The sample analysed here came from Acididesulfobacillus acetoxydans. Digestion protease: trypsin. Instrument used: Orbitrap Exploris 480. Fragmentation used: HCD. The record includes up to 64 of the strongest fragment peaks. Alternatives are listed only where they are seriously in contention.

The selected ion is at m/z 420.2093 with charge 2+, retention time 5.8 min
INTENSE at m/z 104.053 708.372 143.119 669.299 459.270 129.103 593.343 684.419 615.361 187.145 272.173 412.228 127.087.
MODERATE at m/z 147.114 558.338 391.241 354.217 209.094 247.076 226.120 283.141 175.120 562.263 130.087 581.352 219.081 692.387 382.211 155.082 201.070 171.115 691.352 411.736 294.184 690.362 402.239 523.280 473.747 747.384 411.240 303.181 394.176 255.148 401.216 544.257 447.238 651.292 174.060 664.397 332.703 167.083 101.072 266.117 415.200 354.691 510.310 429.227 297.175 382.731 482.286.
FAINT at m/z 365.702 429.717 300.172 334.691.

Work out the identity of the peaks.
M immonium 104.053; y1-H2O 129.103; y1-NH3 130.087; y1 147.114; a2 219.081; b2 247.076; y2 294.184; y5 2+ 297.175; y6 2+ 354.691; int GNKF 447.238; y5 593.343; y6-H2O 690.362; y6-NH3 691.352; y6 708.372

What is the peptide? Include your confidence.
MDGNKFK
ID confidence: 0.95